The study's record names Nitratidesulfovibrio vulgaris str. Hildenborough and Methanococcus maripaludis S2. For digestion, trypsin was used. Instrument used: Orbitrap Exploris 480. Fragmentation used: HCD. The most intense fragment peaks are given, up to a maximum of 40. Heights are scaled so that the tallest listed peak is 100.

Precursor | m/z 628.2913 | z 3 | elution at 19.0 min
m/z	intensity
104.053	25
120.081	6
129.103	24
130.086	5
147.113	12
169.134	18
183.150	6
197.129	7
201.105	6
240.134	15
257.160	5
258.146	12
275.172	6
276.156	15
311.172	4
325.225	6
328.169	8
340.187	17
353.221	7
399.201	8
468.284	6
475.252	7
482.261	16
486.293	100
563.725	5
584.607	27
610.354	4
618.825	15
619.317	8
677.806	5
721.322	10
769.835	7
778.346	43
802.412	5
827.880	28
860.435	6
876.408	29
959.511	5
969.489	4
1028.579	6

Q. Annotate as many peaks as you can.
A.
immonium M	104.053
immonium F	120.081
y1-H2O	129.103
y1-NH3	130.086
y1	147.113
a2	201.105
y2-H2O	257.160
y2-NH3	258.146
y2	275.172
internal-PVN	311.172
b3	328.169
y4	475.252
y15^3	584.607
y11^2	677.806
y12^2	721.322
y13-NH3^2	769.835
y13^2	778.346
y14^2	827.880
y15^2	876.408

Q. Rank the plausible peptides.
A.
1. MPVNSTFMDRNDAEQK: 99%